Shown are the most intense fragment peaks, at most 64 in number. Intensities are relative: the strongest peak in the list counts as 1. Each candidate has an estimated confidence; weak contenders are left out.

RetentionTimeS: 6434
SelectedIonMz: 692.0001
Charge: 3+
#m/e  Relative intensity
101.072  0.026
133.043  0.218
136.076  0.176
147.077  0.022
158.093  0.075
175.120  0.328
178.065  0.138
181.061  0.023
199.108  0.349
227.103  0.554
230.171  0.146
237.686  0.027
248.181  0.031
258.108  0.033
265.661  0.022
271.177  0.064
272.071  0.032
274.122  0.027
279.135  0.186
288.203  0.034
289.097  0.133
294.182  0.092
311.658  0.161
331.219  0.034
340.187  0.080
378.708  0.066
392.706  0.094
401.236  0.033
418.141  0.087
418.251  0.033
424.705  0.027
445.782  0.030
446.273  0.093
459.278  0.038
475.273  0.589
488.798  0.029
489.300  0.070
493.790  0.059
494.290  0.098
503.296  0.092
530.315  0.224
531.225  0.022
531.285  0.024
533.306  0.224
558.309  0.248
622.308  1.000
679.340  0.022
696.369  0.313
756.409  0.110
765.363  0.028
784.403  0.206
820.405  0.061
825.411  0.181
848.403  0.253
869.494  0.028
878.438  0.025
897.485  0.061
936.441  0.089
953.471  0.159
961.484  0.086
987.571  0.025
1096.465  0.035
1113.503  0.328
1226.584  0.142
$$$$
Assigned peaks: 175.120 (y1+ +R); 288.203 (y2+ +L); 446.273 (y4+ +GT); 533.306 (y5+ +S); 696.369 (y6+ +Y); 825.411 (y7+ +E); 953.471 (y8+ +Q); 1113.503 (y9+ +C[Carbamidomethyl]); 1226.584 (y10+ +I); 331.219 (b1+ +[TMT6plex]-T); 418.251 (b2+ +S); 475.273 (b3+ +G); 622.308 (b4+ +M[Oxidation]); 848.403 (b6+ +PE); 961.484 (b7+ +I); 158.093 (y1-NH3+); 271.177 (y2-NH3+); 679.340 (y6-NH3+); 936.441 (y8-NH3+); 1096.465 (y9-NH3+); 558.309 (b4-CH4SO+); 784.403 (b6-CH4SO+); 897.485 (b7-CH4SO+); 820.405 (a6+); 199.108 (internal PE-CO); 227.103 (internal PE); 258.108 (internal QE); 274.122 (internal IC[Carbamidomethyl]); 289.097 (internal C[Carbamidomethyl]Q); 340.187 (internal PEI); 418.141 (internal C[Carbamidomethyl]QE); 531.225 (internal EIC[Carbamidomethyl]Q); 101.072 (imm Q); 133.043 (imm C(cam)); 136.076 (imm Y); 230.171 (whole tag)
ID: [TMT6plex]-TSGM[Oxidation]PEIC[Carbamidomethyl]QEYSGTLR (99%)
Calculated monoisotopic mass: 2072.9710 Da; Cleavages seen: 13 of 15; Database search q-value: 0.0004; Protein: Desmoglein-1 (DSG1, Q02413); Residues: 662-677; Species: Homo sapiens; Observed mass: 2072.978 Da; Residues whose order the peaks leave open: P5-E6, G13-T14

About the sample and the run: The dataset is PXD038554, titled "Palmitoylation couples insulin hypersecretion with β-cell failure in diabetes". The analysed material came from Mus musculus. Recorded for this sample: material: pancreatic islets; extract: acyl-RAC palmitoylated protein enrichment. The sample was digested using trypsin. Acquired on Q Exactive HF.